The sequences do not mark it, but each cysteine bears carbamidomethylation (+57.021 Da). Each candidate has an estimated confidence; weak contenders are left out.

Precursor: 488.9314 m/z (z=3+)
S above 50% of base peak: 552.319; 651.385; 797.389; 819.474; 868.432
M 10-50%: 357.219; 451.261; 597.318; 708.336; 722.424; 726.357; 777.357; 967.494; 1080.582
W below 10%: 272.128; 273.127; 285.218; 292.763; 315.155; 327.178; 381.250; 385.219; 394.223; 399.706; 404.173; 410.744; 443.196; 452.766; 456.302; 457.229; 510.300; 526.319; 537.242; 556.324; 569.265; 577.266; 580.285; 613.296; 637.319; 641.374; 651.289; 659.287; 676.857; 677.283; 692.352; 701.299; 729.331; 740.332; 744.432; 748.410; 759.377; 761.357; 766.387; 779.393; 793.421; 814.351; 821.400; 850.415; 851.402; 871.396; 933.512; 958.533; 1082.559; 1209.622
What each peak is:
mz,ion
597.318,y(5)
726.357,y(6)
797.389,y(7)
868.432,y(8)
967.494,y(9)
1080.582,y(10)
1209.622,y(11)
394.223,y(3)-H2O
580.285,y(5)-NH3
708.336,y(6)-H2O
779.393,y(7)-H2O
850.415,y(8)-H2O
851.402,y(8)-NH3
Proposed peptide: LAAELVAAEANQHK
Est. probability: 99%
Formula: C63H105N19O21
Monoisotopic mass: 1463.7732 Da
Mass error: -0.6 ppm
Cleavages seen: 7 of 13
Residues the ladder does not order: L1-A3, A10-K14

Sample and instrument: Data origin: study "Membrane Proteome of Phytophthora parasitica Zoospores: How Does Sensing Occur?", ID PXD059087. The sample analysed here came from Phytophthora nicotianae. Experimental condition: material: zoospore flagella membrane fraction; time: zoospore stage; medium: V8 liquid medium, then 2% water agar for 7 days, zoospores released in water; extract: membrane-enriched (Mem-PER), SDS-PAGE gel band in-gel tryptic digest. Enzymatic digestion was performed using trypsin. Instrument | timsTOF Pro.